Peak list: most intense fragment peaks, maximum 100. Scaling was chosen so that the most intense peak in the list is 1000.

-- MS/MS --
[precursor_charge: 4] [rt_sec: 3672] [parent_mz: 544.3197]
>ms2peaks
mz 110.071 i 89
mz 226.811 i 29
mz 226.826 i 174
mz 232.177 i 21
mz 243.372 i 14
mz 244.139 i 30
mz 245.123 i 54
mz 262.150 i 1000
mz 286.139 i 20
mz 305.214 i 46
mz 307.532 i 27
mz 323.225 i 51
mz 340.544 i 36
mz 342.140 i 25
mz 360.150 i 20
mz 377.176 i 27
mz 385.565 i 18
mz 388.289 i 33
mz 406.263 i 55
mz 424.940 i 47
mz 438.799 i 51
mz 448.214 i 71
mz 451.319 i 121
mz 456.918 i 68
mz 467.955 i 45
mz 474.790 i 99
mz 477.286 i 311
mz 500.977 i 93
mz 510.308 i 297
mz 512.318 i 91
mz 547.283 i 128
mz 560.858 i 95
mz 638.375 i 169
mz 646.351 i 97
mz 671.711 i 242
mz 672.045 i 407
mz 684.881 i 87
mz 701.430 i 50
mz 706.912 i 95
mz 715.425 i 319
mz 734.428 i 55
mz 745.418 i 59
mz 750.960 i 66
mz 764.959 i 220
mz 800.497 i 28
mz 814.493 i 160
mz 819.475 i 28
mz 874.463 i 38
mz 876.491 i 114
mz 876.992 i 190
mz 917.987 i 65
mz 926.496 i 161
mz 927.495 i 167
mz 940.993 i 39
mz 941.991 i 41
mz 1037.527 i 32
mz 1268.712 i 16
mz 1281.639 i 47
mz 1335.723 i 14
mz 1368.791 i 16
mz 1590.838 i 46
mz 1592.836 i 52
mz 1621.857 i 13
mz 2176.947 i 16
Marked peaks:
m/z 262.15: y2
m/z 377.18: y3
m/z 448.21: y4
m/z 547.28: y5
m/z 646.35: y6
m/z 745.42: y7
m/z 874.46: y8
m/z 1037.53: y9
m/z 1281.64: y11
m/z 715.43: b6 2+
m/z 477.29: b6 3+
m/z 764.96: b7 2+
m/z 510.31: b7 3+
m/z 814.49: b8 2+
m/z 638.38: b11 3+
m/z 244.14: y2-H2O
m/z 245.12: y2-NH3
m/z 360.15: y3-NH3
m/z 438.80: b2-NH3 2+
m/z 560.86: b4-NH3 2+
m/z 706.91: b6-NH3 2+
m/z 286.14: int VAD
m/z 305.21: tag ion
Hits: {"(tmtpro)-K(tmtpro)RPFYQ(deam)VVVADSR": "99%"}
Modified residues: a TMTpro tag on the N-terminus, a TMTpro tag on K1 and deamidation on Q6
Molecular formula: C87[13C]14H162N22[15N]4O26
Calculated mass: 2173.2505 Da
Intensity explained: 53%
Precursor neutral mass: 2173.250 Da

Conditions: Enzyme used for proteolysis: trypsin. The spectra were recorded on Orbitrap Fusion Lumos.